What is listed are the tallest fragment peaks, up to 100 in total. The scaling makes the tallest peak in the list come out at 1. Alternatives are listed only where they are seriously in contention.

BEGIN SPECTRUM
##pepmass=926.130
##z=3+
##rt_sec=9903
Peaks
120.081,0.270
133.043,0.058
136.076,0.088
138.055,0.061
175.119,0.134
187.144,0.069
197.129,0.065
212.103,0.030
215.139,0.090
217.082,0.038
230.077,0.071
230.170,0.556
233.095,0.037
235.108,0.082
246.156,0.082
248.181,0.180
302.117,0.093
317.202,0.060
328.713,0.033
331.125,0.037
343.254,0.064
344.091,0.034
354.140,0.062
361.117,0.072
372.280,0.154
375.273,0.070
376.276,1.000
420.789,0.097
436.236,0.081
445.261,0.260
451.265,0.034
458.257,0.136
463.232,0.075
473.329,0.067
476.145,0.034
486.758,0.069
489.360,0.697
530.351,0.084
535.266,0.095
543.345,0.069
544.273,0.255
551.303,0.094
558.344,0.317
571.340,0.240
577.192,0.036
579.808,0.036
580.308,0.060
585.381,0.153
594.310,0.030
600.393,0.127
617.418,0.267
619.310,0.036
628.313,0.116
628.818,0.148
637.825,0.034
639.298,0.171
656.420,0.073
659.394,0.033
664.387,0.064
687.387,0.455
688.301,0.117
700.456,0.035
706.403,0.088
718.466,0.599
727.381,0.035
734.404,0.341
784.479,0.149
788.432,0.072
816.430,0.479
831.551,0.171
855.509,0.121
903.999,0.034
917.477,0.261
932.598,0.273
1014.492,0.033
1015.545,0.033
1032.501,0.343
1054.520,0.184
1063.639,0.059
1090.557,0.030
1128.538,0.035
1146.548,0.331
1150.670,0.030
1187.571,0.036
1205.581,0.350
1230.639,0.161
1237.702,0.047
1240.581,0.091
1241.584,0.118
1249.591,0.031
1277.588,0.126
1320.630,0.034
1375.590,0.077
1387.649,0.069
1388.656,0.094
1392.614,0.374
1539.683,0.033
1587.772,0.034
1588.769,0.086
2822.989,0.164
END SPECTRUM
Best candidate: (tmt)-SQIEETDNMDFSSMTLTQIK(tmt)
Conf.: secure
Not ruled out: none in contention
Formula: C112[13C]8H196N26[15N]2O42S2; Share of listed intensity explained: 58%; Backbone bonds with an ion: 19 of 19; Observed mass: 2775.368 Da; Order not fixed by the main ion series: none
Annotated peaks:
m/z 376.276: y1
m/z 489.360: y2
m/z 718.466: y4
m/z 230.170: tag ion
m/z 816.430: b5
m/z 687.387: b4
m/z 1392.614: b10
m/z 1032.501: b7
m/z 1146.548: b8
m/z 558.344: b3
m/z 932.598: y6
m/z 120.081: imm(F)
m/z 617.418: y3
m/z 917.477: b6
m/z 445.261: b2
m/z 831.551: y5
m/z 600.393: y3-NH3
m/z 1277.588: b9
m/z 215.139: int TL
m/z 530.351: a3
m/z 235.108: int FS
m/z 1375.590: b10-NH3
m/z 788.432: a5
m/z 361.117: int DNM
m/z 230.077: int DN
m/z 187.144: int TL-CO
m/z 197.129: int TL-H2O
m/z 317.202: b1
m/z 1063.639: y7
m/z 1237.702: y9
m/z 217.082: int TD
m/z 233.095: int MT
m/z 331.125: int TDN
m/z 700.456: y4-H2O
m/z 1128.538: b8-H2O
m/z 476.145: int DNMD
m/z 1539.683: b11
m/z 1014.492: b7-H2O
m/z 659.394: a4
m/z 1249.591: a9
m/z 1150.670: y8

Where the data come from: The sample analysed here came from Homo sapiens. The sample was digested using trypsin. Acquired on Q Exactive with HCD.